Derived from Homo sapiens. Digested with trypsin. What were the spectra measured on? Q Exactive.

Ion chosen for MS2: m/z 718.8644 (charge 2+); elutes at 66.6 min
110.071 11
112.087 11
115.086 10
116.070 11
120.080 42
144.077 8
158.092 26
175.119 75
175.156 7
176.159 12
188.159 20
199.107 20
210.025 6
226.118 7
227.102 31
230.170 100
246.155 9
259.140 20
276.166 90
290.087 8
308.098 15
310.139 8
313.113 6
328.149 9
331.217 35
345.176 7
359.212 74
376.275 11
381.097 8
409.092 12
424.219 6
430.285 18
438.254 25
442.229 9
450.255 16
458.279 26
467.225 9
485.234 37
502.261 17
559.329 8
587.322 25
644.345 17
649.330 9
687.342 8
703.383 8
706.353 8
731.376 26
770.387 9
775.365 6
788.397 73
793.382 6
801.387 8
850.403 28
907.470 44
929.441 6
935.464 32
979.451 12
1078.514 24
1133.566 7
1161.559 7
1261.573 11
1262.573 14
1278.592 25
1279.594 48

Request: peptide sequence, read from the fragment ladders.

The precursor ion at m/z 718.8644 carries charge 2+, so its neutral mass is 1435.714 Da.

y series (read from the C-terminus; start 19.018, water plus a proton):
y1 175.119: +156.101 = R
y2 276.166: +101.047 = T
y4 502.261: +226.095 = tentatively E + P, order unknown
y5 649.330: +147.069 = F
y6 706.353: +57.023 = G
y7 793.382: +87.029 = S
y8 850.403: +57.021 = G
y9 979.451: +129.048 = E
y10 1078.514: +99.063 = V
What is left from the last y ion to MH+: 358.21 = E with the terminal +229.16

Reading from the N-terminal end, the b series starts at a proton (1.007):
b1 359.212: +358.205 = E with the terminal +229.16
b2 458.279: +99.067 = V
b3 587.322: +129.043 = E
b4 644.345: +57.023 = G
b5 731.376: +87.031 = S
b6 788.397: +57.021 = G
b7 935.464: +147.067 = F
b9 1161.559: +226.095 = tentatively E + P, order unknown
From the final b ion to the whole peptide (MH+ minus water): 257.15 = tentatively R + T, order unknown

That gives (tmt)-EVEGSGF<226.095>TR; these steps do not settle the rest.

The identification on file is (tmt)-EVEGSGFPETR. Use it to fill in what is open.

PE weighs 226.095, for the gap of 226.095.
The peptide's calculated mass is 1435.715 Da.

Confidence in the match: 99%
Fragment ions:
imm(R-NH3)	112.087
imm(F)	120.080
y1-NH3	158.092
y1	175.119
internal-PE-CO	199.107
internal-PE	227.102
tag ion	230.170
y2-NH3	259.140
y2	276.166
internal-PET-H2O	310.139
internal-PET	328.149
a1	331.217
b1	359.212
a2	430.285
b2	458.279
y4-NH3	485.234
y4	502.261
a3	559.329
b3	587.322
b4	644.345
y5	649.330
a5	703.383
y6	706.353
b5	731.376
b6-H2O	770.387
y7-H2O	775.365
b6	788.397
y7	793.382
y8	850.403
a7	907.470
b7	935.464
y9	979.451
y10	1078.514
a9	1133.566
b9	1161.559